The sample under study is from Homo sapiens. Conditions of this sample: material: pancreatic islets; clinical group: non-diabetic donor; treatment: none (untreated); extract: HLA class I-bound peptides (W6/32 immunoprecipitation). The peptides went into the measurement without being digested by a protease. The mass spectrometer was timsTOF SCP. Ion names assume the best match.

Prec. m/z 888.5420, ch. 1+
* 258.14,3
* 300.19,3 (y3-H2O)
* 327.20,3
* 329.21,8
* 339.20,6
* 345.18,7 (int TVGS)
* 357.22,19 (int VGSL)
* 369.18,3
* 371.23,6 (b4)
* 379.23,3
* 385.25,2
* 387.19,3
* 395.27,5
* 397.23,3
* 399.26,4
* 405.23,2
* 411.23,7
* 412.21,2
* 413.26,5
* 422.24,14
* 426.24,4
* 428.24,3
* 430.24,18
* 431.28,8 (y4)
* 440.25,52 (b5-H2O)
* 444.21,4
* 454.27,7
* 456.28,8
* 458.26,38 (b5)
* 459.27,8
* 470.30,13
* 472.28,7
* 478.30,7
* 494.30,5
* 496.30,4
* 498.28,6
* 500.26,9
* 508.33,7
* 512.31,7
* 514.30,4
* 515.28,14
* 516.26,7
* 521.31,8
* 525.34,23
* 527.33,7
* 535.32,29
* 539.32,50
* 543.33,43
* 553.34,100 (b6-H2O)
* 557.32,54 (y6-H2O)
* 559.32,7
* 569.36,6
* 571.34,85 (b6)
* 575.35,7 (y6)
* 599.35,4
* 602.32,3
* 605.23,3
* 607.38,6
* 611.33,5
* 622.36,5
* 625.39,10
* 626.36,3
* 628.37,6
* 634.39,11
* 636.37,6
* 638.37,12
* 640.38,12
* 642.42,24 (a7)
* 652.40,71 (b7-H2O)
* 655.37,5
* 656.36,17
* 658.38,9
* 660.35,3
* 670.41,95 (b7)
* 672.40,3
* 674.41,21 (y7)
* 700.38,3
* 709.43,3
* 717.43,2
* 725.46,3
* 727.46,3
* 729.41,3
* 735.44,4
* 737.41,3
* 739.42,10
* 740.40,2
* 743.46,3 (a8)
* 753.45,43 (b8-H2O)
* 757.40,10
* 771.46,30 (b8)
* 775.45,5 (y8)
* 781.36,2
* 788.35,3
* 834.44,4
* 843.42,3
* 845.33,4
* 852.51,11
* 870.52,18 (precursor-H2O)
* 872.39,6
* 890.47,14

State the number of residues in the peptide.
A total of 9 residues.

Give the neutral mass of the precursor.
Multiplying (m/z − 1.00728) by 1 gives a neutral mass of 887.535 Da.

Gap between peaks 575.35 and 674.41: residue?
The separation is 99.06, consistent with valine (V) at residue mass 99.07.

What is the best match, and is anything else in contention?
ITVGSLVTV - 0.99